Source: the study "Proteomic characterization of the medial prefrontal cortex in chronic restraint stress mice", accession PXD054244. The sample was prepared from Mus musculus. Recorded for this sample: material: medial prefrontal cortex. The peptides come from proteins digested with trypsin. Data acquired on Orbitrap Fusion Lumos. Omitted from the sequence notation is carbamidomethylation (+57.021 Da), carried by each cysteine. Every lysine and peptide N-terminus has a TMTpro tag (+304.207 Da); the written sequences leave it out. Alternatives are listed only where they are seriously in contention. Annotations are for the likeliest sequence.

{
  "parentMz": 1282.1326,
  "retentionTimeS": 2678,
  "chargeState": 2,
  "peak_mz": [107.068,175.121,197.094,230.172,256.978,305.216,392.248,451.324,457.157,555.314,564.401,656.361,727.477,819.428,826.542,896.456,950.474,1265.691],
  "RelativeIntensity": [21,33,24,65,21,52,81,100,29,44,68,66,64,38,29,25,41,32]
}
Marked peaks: y1 +K (451.32) | y2 +L (564.40) | y3 +Y (727.48) | y4 +V (826.54) | b1 +S (392.25) | b2 +Y (555.31) | b3 +T (656.36) | b4 +Y (819.43) | b5 +M (950.47) | y8-NH3 (1265.69) | DPED internal (457.16) | cleaved tag (305.22)
Candidate peptides:
1. SYTYMESDPEDDVYLK - confident, 99%
Modifications: only the fixed ones
Mass error: +6.8 ppm
Share of listed intensity explained: 77%
Cleavages seen: 9 of 15
Order not shown by the fragments: E6-D12